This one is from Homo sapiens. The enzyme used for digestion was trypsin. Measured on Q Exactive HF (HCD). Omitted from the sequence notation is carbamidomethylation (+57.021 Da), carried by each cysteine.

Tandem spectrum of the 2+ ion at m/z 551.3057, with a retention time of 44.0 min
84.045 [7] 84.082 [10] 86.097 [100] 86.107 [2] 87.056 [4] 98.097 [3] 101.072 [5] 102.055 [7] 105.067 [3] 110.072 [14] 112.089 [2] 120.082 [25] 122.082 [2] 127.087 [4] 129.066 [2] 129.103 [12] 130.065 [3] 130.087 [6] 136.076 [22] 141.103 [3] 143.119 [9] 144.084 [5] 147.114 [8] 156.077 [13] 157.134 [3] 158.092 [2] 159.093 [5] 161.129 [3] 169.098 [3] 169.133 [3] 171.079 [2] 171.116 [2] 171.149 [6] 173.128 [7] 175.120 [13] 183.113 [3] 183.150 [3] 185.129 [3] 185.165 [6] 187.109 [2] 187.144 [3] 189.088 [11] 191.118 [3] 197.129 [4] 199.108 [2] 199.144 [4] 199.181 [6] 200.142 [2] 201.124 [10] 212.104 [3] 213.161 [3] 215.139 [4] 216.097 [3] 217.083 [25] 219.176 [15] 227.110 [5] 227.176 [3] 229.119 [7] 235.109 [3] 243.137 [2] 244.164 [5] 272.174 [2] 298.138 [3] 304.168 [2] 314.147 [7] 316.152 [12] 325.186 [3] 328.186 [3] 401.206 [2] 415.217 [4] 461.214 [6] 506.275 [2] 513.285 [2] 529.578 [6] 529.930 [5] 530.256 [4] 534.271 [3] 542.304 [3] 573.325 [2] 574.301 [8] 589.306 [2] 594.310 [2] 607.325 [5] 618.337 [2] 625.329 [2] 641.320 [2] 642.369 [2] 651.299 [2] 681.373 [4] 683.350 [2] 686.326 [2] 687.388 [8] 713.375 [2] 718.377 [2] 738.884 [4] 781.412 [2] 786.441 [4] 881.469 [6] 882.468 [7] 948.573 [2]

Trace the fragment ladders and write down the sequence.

The precursor sits at m/z 551.3057 with charge 2+, so the neutral mass is 1100.597 Da.

y ladder (C-terminus first), start = water + proton (19.018):
y1 156.077: +137.059 = H
y2 227.110: +71.033 = A
y3 314.147: +87.037 = S
y4 461.214: +147.067 = F
y5 574.301: +113.087 = L/I
y6 687.388: +113.087 = L/I
y7 786.441: +99.053 = V
How far from the last y ion to MH+? 315.16 = residues left unassigned

b series, read from the N-terminus, beginning at a proton (1.007):
b2 217.083: +216.076 = a gap that fits D + T, or E + S (order open)
b3 316.152: +99.069 = V
b4 415.217: +99.065 = V

Combined: [gap 216.076]VVLLFSAH. These steps give only the mass of each gap. Read L as L or I.

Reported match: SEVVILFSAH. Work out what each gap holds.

SE weighs 216.075, for the gap of 216.076.
Total: 1100.587 Da calculated, 1100.597 Da from the precursor.

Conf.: 99%
Assigned peaks: 156.077 y1, 227.110 y2, 314.147 y3, 461.214 y4, 574.301 y5, 687.388 y6, 786.441 y7, 217.083 b2, 316.152 b3, 415.217 b4, 298.138 b3-H2O, 189.088 a2, 542.304 parent-H2O(2+), 171.149 int VV-CO, 185.165 int VI-CO, 199.144 int VV, 199.181 int IL-CO, 201.124 int EV-CO, 213.161 int VI, 227.176 int IL, 229.119 int EV, 235.109 int FS, 328.186 int EVV, 84.045 immonium E-H2O, 86.097 immonium L/I, 102.055 immonium E, 110.072 immonium H, 120.082 immonium F